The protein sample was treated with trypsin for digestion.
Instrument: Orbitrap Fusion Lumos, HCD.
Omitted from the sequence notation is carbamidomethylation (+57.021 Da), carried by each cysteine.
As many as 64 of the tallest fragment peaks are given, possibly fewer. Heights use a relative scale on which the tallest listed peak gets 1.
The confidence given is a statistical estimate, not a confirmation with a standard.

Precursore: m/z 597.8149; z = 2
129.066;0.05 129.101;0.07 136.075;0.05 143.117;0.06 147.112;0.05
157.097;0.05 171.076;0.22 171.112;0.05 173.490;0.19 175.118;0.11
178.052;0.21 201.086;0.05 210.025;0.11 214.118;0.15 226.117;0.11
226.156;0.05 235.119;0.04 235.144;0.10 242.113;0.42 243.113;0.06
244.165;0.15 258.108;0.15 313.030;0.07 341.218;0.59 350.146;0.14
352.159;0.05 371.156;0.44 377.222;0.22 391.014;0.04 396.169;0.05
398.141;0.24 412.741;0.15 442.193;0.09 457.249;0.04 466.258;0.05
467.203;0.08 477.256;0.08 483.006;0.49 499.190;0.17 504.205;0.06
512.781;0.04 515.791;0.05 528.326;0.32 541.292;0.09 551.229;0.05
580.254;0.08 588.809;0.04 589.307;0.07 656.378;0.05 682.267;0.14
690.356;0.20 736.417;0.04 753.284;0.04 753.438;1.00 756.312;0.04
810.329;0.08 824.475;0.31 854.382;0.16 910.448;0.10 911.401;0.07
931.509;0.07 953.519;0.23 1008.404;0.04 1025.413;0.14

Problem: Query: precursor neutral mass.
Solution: The value is 1193.615 Da, the product of (m/z − 1.00728) and 2.

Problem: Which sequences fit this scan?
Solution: [Acetyl]-AGAEAPQPQKR
Match probability: 99%

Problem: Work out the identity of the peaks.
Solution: [(175.118, "y1"), (528.326, "y4"), (656.378, "y5"), (753.438, "y6"), (377.222, "y6++"), (824.475, "y7"), (412.741, "y7++"), (953.519, "y8"), (512.781, "y9++"), (541.292, "y10++"), (171.076, "b2"), (242.113, "b3"), (371.156, "b4"), (442.193, "b5"), (736.417, "y6-NH3"), (214.118, "a3"), (588.809, "p-H2O++"), (589.307, "p-NH3++"), (129.066, "internal GA"), (201.086, "internal AE"), (226.117, "internal PQ"), (258.108, "internal GAE")]

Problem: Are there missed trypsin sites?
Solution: Cleavage did not occur after K10; the total is 1.